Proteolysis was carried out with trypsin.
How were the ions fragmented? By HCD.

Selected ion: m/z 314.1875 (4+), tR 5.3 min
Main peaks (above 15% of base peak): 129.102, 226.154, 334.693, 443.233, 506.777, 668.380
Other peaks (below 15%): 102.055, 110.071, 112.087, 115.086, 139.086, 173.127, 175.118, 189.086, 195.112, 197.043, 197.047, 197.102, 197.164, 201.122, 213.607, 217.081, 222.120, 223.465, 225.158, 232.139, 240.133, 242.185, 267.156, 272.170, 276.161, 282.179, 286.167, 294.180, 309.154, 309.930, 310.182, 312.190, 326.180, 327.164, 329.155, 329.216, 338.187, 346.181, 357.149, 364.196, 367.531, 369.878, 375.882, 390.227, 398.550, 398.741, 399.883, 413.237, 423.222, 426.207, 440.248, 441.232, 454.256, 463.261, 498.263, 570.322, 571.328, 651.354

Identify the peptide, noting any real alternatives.
  KLSEKPKPNGR (firm)

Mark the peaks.
175.118 [y1]; 232.139 [y2]; 346.181 [y3]; 443.233 [y4]; 222.120 [y4²⁺]; 571.328 [y5]; 286.167 [y5²⁺]; 668.380 [y6]; 334.693 [y6²⁺]; 223.465 [y6³⁺]; 398.741 [y7²⁺]; 463.261 [y8²⁺]; 506.777 [y9²⁺]; 338.187 [y9³⁺]; 375.882 [y10³⁺]; 242.185 [b2]; 329.216 [b3]; 329.155 [y3-NH3]; 426.207 [y4-NH3]; 213.607 [y4-NH3²⁺]; 651.354 [y6-NH3]; 326.180 [y6-NH3²⁺]; 390.227 [y7-NH3²⁺]; 454.256 [y8-H2O²⁺]; 498.263 [y9-NH3²⁺]; 225.158 [b2-NH3]; 312.190 [b3-NH3]; 440.248 [b4-H2O]; 441.232 [b4-NH3]; 309.930 [prec-NH3⁴⁺]; 173.127 [internal LS-CO]; 189.086 [internal SE-CO]; 201.122 [internal LS]; 217.081 [internal SE]; 226.154 [internal KP]; 102.055 [E immonium]; 112.087 [R-NH3 immonium]; 310.182 [prec-NH3⁴⁺ isotope]

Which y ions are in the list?
y1, y2, y3, y4, y5, y6, y7, y8, y9 and y10.

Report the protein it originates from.
Protein LYRIC (MTDH, Q86UE4), residues 121 to 131.